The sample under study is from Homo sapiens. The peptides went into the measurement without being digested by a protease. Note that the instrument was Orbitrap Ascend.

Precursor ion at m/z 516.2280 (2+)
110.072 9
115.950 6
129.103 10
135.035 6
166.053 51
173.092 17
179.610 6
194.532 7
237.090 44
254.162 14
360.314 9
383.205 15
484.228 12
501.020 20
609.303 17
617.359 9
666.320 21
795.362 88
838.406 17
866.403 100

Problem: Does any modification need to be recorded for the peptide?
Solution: Yes, the peptide bears oxidation on M9.

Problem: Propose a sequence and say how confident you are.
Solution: RPEPEGEAM[+15.9949]
Estimated confidence: very strong, 99%

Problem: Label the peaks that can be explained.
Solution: 166.053 y1, 173.092 y2-CH4SO, 237.090 y2, 254.162 b2, 383.205 b3, 484.228 prec-CH4SO^2, 609.303 b5, 666.320 b6, 795.362 b7, 838.406 a8, 866.403 b8